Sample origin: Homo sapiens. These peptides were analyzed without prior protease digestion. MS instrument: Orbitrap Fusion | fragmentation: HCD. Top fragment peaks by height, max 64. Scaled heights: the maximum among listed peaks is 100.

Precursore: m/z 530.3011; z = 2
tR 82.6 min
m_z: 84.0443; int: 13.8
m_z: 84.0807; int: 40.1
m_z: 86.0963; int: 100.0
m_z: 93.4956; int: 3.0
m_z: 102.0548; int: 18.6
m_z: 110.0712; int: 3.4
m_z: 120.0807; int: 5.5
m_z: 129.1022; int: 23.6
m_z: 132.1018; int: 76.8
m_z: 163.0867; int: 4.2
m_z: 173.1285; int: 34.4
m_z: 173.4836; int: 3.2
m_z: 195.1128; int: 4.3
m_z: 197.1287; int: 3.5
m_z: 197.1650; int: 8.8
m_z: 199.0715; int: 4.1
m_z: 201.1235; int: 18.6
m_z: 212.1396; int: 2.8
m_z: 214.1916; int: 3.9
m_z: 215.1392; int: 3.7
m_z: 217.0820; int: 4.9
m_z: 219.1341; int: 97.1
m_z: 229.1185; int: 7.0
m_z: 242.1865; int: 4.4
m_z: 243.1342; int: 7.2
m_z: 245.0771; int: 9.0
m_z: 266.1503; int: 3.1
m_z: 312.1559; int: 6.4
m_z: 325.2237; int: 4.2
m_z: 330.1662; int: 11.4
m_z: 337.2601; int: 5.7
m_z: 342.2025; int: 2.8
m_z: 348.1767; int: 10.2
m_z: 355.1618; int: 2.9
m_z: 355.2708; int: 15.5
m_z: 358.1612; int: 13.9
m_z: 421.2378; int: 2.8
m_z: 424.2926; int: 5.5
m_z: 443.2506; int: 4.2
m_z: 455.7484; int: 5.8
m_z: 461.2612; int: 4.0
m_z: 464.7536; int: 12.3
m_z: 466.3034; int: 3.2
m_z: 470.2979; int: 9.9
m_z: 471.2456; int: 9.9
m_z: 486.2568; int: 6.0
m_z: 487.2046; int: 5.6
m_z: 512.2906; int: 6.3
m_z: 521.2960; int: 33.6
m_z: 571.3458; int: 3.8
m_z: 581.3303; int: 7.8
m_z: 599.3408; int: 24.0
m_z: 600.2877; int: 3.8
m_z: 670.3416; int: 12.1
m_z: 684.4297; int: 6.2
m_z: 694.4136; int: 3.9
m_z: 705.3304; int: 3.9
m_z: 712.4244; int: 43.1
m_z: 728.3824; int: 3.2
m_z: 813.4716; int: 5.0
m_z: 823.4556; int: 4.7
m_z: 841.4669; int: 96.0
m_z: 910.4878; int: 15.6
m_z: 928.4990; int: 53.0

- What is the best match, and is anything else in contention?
  KLLDEIESL, very high

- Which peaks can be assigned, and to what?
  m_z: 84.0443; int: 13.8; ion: imm(E-18)
m_z: 84.0807; int: 40.1; ion: imm(K-17)
m_z: 86.0963; int: 100.0; ion: imm(L/I)
m_z: 93.4956; int: 3.0; ion: ?
m_z: 102.0548; int: 18.6; ion: imm(E)
m_z: 110.0712; int: 3.4; ion: ?
m_z: 120.0807; int: 5.5; ion: ?
m_z: 129.1022; int: 23.6; ion: ?
m_z: 132.1018; int: 76.8; ion: y1
m_z: 163.0867; int: 4.2; ion: ?
m_z: 173.1285; int: 34.4; ion: ?
m_z: 173.4836; int: 3.2; ion: ?
m_z: 195.1128; int: 4.3; ion: ?
m_z: 197.1287; int: 3.5; ion: ?
m_z: 197.1650; int: 8.8; ion: ?
m_z: 199.0715; int: 4.1; ion: int. ES-18
m_z: 201.1235; int: 18.6; ion: y2-18
m_z: 212.1396; int: 2.8; ion: ?
m_z: 214.1916; int: 3.9; ion: a2
m_z: 215.1392; int: 3.7; ion: int. EI-28
m_z: 217.0820; int: 4.9; ion: int. ES
m_z: 219.1341; int: 97.1; ion: y2
m_z: 229.1185; int: 7.0; ion: int. LD
m_z: 242.1865; int: 4.4; ion: b2
m_z: 243.1342; int: 7.2; ion: int. EI
m_z: 245.0771; int: 9.0; ion: int. DE
m_z: 266.1503; int: 3.1; ion: ?
m_z: 312.1559; int: 6.4; ion: ?
m_z: 325.2237; int: 4.2; ion: ?
m_z: 330.1662; int: 11.4; ion: y3-18
m_z: 337.2601; int: 5.7; ion: b3-18
m_z: 342.2025; int: 2.8; ion: int. LLD
m_z: 348.1767; int: 10.2; ion: y3
m_z: 355.1618; int: 2.9; ion: ?
m_z: 355.2708; int: 15.5; ion: b3
m_z: 358.1612; int: 13.9; ion: int. LDE
m_z: 421.2378; int: 2.8; ion: b7^2+
m_z: 424.2926; int: 5.5; ion: ?
m_z: 443.2506; int: 4.2; ion: y4-18
m_z: 455.7484; int: 5.8; ion: b8-18^2+
m_z: 461.2612; int: 4.0; ion: y4
m_z: 464.7536; int: 12.3; ion: b8^2+
m_z: 466.3034; int: 3.2; ion: ?
m_z: 470.2979; int: 9.9; ion: b4
m_z: 471.2456; int: 9.9; ion: int. LLDE
m_z: 486.2568; int: 6.0; ion: ?
m_z: 487.2046; int: 5.6; ion: int. DEIE
m_z: 512.2906; int: 6.3; ion: ?
m_z: 521.2960; int: 33.6; ion: precursor-18^2+
m_z: 571.3458; int: 3.8; ion: a5
m_z: 581.3303; int: 7.8; ion: b5-18
m_z: 599.3408; int: 24.0; ion: b5
m_z: 600.2877; int: 3.8; ion: ?
m_z: 670.3416; int: 12.1; ion: ?
m_z: 684.4297; int: 6.2; ion: a6
m_z: 694.4136; int: 3.9; ion: b6-18
m_z: 705.3304; int: 3.9; ion: y6
m_z: 712.4244; int: 43.1; ion: b6
m_z: 728.3824; int: 3.2; ion: ?
m_z: 813.4716; int: 5.0; ion: a7
m_z: 823.4556; int: 4.7; ion: b7-18
m_z: 841.4669; int: 96.0; ion: b7
m_z: 910.4878; int: 15.6; ion: b8-18
m_z: 928.4990; int: 53.0; ion: b8

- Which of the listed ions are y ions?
  y1, y2, y3, y4 and y6.

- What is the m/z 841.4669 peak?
  The identity of the m/z 841.4669 peak is b7: the first 7 residues (KLLDEIE), charge 1+.

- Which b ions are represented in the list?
  b2, b3, b4, b5, b6, b7 and b8.

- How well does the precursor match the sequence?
  The expected m/z is 530.3002, making the error +1.6 ppm.